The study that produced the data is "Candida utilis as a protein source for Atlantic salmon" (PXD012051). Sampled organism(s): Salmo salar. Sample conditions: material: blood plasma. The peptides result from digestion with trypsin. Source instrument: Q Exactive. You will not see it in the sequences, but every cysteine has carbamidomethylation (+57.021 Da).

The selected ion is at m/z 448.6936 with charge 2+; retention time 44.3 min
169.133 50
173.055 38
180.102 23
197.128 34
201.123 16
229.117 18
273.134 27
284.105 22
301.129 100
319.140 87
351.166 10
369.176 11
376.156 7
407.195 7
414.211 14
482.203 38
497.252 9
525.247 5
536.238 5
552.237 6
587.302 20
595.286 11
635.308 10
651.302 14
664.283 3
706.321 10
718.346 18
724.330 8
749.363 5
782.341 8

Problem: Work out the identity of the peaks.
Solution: y2 +HY (319.14); y3 +Y (482.20); y4 +I (595.29); y5 +E (724.33); b2 +GD (173.06); y2-18 (301.13); y5-18 (706.32); int(IYH) (414.21)

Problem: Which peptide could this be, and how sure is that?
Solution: GDEIYHY (0.98)

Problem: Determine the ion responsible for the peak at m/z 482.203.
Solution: mz=482.203; ion=y3; description=the last 3 residues (YHY), charge 1+

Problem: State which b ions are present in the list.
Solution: b2.

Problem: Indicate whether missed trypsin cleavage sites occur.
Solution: Missed cleavages: none.